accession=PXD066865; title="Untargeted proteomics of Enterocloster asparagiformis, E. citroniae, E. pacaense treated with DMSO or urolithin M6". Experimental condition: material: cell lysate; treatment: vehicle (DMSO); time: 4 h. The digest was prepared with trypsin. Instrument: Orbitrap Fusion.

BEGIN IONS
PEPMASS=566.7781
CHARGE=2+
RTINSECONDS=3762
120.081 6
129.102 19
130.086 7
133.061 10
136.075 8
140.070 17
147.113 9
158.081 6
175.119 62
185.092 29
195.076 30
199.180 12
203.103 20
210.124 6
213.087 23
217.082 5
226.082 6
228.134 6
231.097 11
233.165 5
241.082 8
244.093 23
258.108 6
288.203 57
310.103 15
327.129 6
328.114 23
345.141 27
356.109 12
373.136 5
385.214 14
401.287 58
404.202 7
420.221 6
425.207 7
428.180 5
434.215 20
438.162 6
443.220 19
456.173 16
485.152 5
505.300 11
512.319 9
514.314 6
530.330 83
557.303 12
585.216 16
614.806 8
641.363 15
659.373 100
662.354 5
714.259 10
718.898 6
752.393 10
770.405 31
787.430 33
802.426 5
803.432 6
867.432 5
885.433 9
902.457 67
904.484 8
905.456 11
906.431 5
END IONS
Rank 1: ETDQEELLR
Chance of being right: 99%
Molecular formula: C46H77N13O20; Monoisotopic mass: 1131.5408 Da; Explained intensity: 67%; Cleavages seen: 7 of 8; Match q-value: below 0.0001; Taxon: Enterocloster hominis
Fragment ions: 659.373 = y5+; 530.330 = y4+; 902.457 = y7+; 175.119 = y1+; 401.287 = y3+; 288.203 = y2+; 787.430 = y6+; 770.405 = y6-NH3+; 345.141 = int. TDQ; 244.093 = int. DQ; 328.114 = b3-H2O+; 213.087 = b2-H2O+; 203.103 = a2+; 443.220 = y7-NH3++; 585.216 = b5-H2O+; 456.173 = b4-H2O+; 641.363 = y5-H2O+; 385.214 = y6-H2O++; 231.097 = b2+; 714.259 = b6-H2O+; 512.319 = y4-H2O+; 885.433 = y7-NH3+; 258.108 = int. QE; 327.129 = int. TDQ-H2O; 217.082 = int. TD; 373.136 = int. DQE